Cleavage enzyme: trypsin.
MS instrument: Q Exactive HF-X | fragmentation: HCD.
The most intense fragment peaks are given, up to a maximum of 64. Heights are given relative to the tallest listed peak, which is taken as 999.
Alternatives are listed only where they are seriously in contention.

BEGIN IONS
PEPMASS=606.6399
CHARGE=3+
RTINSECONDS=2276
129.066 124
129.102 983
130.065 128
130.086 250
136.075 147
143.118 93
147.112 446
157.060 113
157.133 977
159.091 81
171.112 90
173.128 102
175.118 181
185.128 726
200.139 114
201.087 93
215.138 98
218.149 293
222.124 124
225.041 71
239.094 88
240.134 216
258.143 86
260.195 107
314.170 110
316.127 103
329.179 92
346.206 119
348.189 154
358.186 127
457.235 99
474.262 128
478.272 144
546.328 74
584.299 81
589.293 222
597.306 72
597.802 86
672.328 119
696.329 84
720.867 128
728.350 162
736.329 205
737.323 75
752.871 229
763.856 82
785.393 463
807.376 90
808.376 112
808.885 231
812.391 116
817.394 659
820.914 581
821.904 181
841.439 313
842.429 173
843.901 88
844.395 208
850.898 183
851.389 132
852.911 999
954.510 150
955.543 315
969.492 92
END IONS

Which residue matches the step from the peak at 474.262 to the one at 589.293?
The interval measures 115.031 and matches aspartate (D), residue mass 115.027.

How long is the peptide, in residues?
Its length is 15 residues.

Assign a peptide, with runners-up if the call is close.
IAELREELQM[+15.9949]DQQAK
Confidence in the match: 0.99

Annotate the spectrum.
y1-H2O	129.102
y1-NH3	130.086
y1	147.112
a2	157.133
b2	185.128
y2-H2O	200.139
internal-AE	201.087
y2	218.149
b3	314.170
y3-NH3	329.179
y3	346.206
b6-NH3++	348.189
y4-NH3	457.235
y4	474.262
y5	589.293
y6-CH4SO	672.328
y11++	696.329
y6	736.329
y12++	752.871
y13-CH4SO++	785.393
y13-NH3++	808.885
y13++	817.394
y14-CH4SO++	820.914
b7	841.439
y14-H2O++	843.901
y14-NH3++	844.395
y14++	852.911

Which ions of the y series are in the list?
y1, y2, y3, y4, y5, y6, y11, y12, y13 and y14.

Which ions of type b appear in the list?
b2, b3 and b7.

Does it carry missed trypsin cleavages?
Missed after R5; count 1.